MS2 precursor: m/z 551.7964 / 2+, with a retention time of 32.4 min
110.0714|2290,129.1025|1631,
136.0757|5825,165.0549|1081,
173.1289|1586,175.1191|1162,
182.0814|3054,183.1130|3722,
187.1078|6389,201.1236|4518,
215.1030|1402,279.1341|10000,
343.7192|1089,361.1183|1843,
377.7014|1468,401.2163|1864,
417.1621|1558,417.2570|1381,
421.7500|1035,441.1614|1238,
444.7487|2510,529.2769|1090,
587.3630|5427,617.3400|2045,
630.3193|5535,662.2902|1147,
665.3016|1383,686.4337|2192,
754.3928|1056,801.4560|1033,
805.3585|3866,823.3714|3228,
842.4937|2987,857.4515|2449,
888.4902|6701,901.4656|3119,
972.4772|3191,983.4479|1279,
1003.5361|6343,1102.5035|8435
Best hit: DVSDVGLGKGR
Estimated confidence: 0.99
Mods: none; Calculated mass: 1101.5778 Da; Intensity explained: 26%; Bonds covered: 6 of 10; Species: Homo sapiens; Measured neutral mass: 1101.578 Da
Peak assignments:
110.0714|2290 = ?,129.1025|1631 = ?,
136.0757|5825 = ?,165.0549|1081 = ?,
173.1289|1586 = ?,175.1191|1162 = y(1),
182.0814|3054 = ?,183.1130|3722 = ?,
187.1078|6389 = a(2),201.1236|4518 = ?,
215.1030|1402 = b(2),279.1341|10000 = ?,
343.7192|1089 = y(7)²⁺,361.1183|1843 = ?,
377.7014|1468 = ?,401.2163|1864 = ?,
417.1621|1558 = b(4),417.2570|1381 = y(4),
421.7500|1035 = ?,441.1614|1238 = ?,
444.7487|2510 = y(9)²⁺,529.2769|1090 = ?,
587.3630|5427 = y(6),617.3400|2045 = ?,
630.3193|5535 = ?,662.2902|1147 = ?,
665.3016|1383 = ?,686.4337|2192 = y(7),
754.3928|1056 = ?,801.4560|1033 = y(8),
805.3585|3866 = ?,823.3714|3228 = ?,
842.4937|2987 = ?,857.4515|2449 = ?,
888.4902|6701 = y(9),901.4656|3119 = ?,
972.4772|3191 = ?,983.4479|1279 = ?,
1003.5361|6343 = ?,1102.5035|8435 = ?
Likely interfering peptide: MDNITQPER/2 at m/z 552.26, with b(3) 361.1183, y(3) 401.2163, y(4) 529.2769, y(5) 630.3193, y(7) 857.4515, y(8) 972.4772

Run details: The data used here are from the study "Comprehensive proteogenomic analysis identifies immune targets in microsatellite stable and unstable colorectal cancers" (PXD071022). Organism(s): Homo sapiens. Experimental condition: material: primary tumor tissue (colon); clinical group: colorectal adenocarcinoma; extract: HLA class I peptides (W6/32 immunoprecipitation). Protease treatment was omitted before the peptides were measured. Measurements were performed with Orbitrap Ascend as the instrument.